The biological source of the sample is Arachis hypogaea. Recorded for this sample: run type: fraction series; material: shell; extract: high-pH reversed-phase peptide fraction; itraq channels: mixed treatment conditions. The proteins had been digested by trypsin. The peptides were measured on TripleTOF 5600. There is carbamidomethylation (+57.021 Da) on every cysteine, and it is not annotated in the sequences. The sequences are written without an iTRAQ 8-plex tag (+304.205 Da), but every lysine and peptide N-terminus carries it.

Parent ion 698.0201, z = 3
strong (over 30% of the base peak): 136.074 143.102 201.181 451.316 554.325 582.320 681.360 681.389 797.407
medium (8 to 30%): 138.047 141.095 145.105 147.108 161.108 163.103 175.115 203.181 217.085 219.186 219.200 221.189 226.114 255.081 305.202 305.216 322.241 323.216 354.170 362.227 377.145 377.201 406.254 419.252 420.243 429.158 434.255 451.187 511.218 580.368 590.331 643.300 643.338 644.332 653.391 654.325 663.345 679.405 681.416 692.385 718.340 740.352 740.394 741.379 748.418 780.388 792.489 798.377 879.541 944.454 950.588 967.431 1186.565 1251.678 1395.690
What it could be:
  NYVPQQNFGPPGQGER, 0.90
Error: -2.7 ppm
Intensity explained: 24%
Source protein: MORF/ORRM1/DAG-like MORF domain-containing protein (Ahy_A04g021409, A0A445DK94)
Residues: 368-383
Organism: Arachis hypogaea
Identified fragments: 136.074 imm Y | 419.252 b1 | 554.325 a2 | 582.320 b2 | 653.391 a3 | 681.389 b3 | 944.454 y9 | 1186.565 y11